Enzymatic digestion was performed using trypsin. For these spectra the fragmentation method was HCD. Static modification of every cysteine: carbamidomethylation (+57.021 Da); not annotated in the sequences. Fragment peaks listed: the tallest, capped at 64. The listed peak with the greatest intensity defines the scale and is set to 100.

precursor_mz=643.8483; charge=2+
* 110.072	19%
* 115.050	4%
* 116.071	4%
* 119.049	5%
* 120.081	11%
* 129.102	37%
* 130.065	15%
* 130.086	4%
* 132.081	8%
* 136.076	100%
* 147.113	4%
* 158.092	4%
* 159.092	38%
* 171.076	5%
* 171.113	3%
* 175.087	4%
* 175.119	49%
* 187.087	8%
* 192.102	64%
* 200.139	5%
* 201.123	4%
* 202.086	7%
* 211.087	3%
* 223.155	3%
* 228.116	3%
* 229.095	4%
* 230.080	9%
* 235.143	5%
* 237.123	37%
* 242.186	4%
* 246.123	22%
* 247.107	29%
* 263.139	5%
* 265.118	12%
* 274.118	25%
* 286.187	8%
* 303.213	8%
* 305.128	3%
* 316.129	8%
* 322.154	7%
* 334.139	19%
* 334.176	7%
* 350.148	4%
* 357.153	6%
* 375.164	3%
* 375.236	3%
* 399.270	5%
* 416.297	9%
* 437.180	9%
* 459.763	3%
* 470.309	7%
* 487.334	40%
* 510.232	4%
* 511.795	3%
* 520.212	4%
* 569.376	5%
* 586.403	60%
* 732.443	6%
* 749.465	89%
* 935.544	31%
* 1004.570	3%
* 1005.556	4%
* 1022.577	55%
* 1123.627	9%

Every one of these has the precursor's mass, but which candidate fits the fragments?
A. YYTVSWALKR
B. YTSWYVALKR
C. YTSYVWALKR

B, peptide YTSWYVALKR. Matched b and y fragment ions: 5 for A, 12 for B and 9 for C.

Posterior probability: 0.99
Fragment annotation:
mz,ion
136.076,imm(Y)
158.092,y1-NH3
159.092,imm(W)
171.113,int(VA)
175.119,y1
235.143,int(YV-CO)
237.123,a2
242.186,int(LK)
246.123,int(SW-CO)
247.107,b2-H2O
263.139,int(YV)
265.118,b2
274.118,int(SW)
286.187,y2-NH3
303.213,y2
322.154,int(WY-CO)
334.139,b3-H2O
334.176,int(YVA)
350.148,int(WY)
357.153,int(TSW-H2O)
375.164,int(TSW)
375.236,y6++
399.270,y3-NH3
416.297,y3
437.180,int(SWY)
459.763,y7-NH3++
470.309,y4-NH3
487.334,y4
511.795,y8++
569.376,y5-NH3
586.403,y5
732.443,y6-NH3
749.465,y6
935.544,y7
1004.570,y8-H2O
1005.556,y8-NH3
1022.577,y8
1123.627,y9